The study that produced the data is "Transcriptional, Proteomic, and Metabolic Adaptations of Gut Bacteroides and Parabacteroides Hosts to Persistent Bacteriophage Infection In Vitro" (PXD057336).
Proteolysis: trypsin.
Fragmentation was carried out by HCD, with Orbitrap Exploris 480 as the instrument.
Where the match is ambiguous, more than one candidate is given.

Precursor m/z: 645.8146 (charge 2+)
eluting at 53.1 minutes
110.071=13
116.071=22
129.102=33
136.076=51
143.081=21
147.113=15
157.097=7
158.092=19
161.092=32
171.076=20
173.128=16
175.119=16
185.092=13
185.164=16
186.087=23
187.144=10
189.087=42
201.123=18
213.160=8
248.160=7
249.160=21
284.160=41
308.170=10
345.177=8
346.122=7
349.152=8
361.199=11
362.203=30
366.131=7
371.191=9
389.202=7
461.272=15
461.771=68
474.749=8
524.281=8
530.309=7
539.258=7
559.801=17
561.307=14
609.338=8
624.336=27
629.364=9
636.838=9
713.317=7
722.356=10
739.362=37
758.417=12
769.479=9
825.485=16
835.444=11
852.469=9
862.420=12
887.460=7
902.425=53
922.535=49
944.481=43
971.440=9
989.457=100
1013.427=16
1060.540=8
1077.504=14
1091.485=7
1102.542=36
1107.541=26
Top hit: STLSYDYVNTK, 0.99
PTMs: none; Formula: C57H87N13O21; Intensity explained: 49%; Neutral mass: 1289.615 Da; Order not fixed by the main ion series: S1-T2
Assignments: 129.102 -> y1-H2O, 136.076 -> imm. Y, 147.113 -> y1, 161.092 -> a2, 171.076 -> b2-H2O, 173.128 -> int LS-CO, 189.087 -> b2, 201.123 -> int LS, 248.160 -> y2, 284.160 -> b3-H2O, 345.177 -> y3-NH3, 362.203 -> y3, 366.131 -> int SYD, 371.191 -> b4-H2O, 389.202 -> b4, 461.272 -> y4, 624.336 -> y5, 739.362 -> y6, 902.425 -> y7, 971.440 -> y8-H2O, 989.457 -> y8, 1102.542 -> y9